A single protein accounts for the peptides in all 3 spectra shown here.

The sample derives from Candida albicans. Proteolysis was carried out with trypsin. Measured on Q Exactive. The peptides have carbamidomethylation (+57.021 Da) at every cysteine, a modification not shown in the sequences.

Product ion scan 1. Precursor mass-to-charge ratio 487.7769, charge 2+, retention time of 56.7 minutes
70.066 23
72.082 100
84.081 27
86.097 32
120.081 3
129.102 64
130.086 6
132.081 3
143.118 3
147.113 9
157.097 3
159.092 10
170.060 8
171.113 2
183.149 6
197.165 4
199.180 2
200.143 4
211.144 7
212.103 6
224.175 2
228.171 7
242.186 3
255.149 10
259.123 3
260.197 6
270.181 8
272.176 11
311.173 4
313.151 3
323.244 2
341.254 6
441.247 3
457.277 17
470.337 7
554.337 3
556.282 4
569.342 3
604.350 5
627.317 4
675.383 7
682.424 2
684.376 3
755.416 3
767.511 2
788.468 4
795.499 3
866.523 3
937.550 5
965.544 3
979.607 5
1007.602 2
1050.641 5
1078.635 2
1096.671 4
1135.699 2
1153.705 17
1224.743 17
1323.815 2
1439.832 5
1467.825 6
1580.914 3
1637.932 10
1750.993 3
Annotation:
mz,ion
147.113,y1 +K
457.277,y4 +PNV
604.350,y5 +F
675.383,y6 +A
788.468,y7 +L
129.102,y1-H2O
130.086,y1-NH3
228.171,y2-H2O
272.176,a2
212.103,int(PN)
311.173,int(PNV)
70.066,imm P
72.082,imm V
84.081,imm K-NH3
86.097,imm L/I
120.081,imm F
159.092,imm W
Proposed sequence: WLAFPNVK
Posterior probability: 99%

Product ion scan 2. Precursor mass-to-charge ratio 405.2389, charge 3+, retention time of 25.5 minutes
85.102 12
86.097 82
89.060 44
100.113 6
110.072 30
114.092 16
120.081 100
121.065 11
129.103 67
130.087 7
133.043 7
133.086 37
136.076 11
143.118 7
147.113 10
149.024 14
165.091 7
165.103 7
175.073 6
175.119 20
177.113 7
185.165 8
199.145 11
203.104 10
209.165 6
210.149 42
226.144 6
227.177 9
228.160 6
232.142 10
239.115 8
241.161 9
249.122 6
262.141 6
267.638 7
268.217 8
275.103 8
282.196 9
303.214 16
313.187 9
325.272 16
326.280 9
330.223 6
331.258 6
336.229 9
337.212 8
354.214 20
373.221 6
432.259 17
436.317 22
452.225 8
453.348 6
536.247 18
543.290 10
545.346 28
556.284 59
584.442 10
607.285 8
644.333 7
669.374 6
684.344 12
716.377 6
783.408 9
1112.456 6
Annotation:
mz,ion
175.119,y1 +R
303.214,y2 +K
432.259,y3 +E
545.346,y4 +L
556.284,b5
669.374,b6 +I
86.097,imm L/I
Proposed sequence: GRVQDILEKR
Posterior probability: 99%

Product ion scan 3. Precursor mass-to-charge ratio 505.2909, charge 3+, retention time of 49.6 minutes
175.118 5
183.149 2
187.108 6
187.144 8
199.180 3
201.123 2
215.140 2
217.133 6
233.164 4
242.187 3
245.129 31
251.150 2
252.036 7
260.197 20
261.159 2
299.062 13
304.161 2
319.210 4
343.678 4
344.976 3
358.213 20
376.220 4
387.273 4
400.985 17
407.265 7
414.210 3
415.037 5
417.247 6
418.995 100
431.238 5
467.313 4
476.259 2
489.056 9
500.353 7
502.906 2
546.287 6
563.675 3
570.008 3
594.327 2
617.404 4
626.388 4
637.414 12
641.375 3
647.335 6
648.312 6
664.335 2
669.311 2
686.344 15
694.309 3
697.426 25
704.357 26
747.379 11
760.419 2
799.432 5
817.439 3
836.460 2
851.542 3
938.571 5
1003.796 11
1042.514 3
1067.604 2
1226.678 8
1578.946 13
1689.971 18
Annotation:
mz,ion
175.118,y1 +R
304.161,y2 +E
417.247,y3 +L
546.287,y4 +E
647.335,y5 +T
704.357,y6 +G
817.439,y7 +L
242.187,b2 +KL
626.388,b6
697.426,b7 +A
686.344,y6-H2O
343.678,y6-H2O²⁺
799.432,y7-H2O
1042.514,y10-H2O
Proposed sequence: KLVIDGALGTELER
Posterior probability: 99%

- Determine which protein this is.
  S-adenosylmethionine-homocysteine S-methyltransferase (SAM4, A0A1D8PEB0).

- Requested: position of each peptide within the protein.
  GRVQDILEKR (2-11), KLVIDGALGTELER (12-25), WLAFPNVK (282-289).

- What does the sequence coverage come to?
  32 out of 311 residues (10%).